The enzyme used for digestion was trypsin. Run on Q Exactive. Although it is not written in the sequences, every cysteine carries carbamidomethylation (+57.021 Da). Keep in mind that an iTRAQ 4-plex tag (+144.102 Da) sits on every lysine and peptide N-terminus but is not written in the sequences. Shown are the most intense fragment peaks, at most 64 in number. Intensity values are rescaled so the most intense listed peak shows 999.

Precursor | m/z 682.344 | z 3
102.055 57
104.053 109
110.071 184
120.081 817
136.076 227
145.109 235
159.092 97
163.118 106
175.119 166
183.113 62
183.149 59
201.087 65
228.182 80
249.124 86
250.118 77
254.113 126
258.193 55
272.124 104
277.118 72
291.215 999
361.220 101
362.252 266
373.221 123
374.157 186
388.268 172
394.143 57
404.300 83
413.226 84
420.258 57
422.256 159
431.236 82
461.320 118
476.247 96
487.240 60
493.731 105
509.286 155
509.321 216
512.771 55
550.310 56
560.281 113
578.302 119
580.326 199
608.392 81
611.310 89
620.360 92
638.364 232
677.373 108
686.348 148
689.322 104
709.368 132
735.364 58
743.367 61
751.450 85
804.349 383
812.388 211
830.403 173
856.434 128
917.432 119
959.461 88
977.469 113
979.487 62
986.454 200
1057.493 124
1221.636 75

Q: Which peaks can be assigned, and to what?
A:
102.055 → imm E
104.053 → imm M
120.081 → imm F
145.109 → cleaved tag
249.124 → int(EF-CO)
277.118 → int(EF)
291.215 → y1
362.252 → y2
373.221 → b2
394.143 → int(FMD)
509.321 → y3
638.364 → y4
686.348 → b5
743.367 → b6
751.450 → y5
812.388 → b7-H2O
830.403 → b7
959.461 → b8-H2O
977.469 → b8

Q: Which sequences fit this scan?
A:
#1 VEPTDGSFMDAIEFAK, 99%

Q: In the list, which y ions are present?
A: y1, y2, y3, y4 and y5.

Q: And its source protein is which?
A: Hydroxyacid-oxoacid transhydrogenase, mitochondrial (Adhfe1, Q8R0N6), residues 110 to 125.

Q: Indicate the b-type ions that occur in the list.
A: b2, b5, b6, b7 and b8.

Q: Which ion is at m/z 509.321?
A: m/z 509.321 represents y3, namely the last 3 residues (FAK), charge 1+.